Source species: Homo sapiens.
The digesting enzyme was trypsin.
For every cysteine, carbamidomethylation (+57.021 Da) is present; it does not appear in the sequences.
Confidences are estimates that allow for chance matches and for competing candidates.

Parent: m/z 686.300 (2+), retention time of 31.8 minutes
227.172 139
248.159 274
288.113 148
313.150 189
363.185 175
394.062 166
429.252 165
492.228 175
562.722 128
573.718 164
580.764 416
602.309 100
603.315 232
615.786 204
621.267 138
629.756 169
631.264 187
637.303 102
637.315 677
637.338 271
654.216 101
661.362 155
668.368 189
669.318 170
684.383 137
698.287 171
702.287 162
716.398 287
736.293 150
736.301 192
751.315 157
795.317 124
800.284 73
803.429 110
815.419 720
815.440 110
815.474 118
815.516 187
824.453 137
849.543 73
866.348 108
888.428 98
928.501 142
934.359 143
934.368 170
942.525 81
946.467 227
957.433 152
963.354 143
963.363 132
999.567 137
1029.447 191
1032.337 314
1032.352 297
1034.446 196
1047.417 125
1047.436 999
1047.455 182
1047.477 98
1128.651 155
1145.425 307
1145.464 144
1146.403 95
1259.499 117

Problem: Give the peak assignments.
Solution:
m/z 637.32: precursor-H3PO4++
m/z 580.76: y10-H3PO4++
m/z 1032.34: y8+
m/z 1145.43: y9+
m/z 248.16: y2+
m/z 736.30: y6+
m/z 1047.46: y9-H3PO4+
m/z 363.19: y3+
m/z 492.23: y4+
m/z 629.76: y10++
m/z 751.32: b6+
m/z 934.36: y8-H3PO4+
m/z 227.17: b2+
m/z 621.27: y5+

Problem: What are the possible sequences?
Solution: LLLS(ph)EDEEDTK
Match probability: 0.99

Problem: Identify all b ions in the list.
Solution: b2 and b6.

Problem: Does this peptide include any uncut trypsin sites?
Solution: None were missed.

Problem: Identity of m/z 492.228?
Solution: m/z: 492.228 | Ion: y4+ | Description: the last 4 residues (EDTK), charge 1+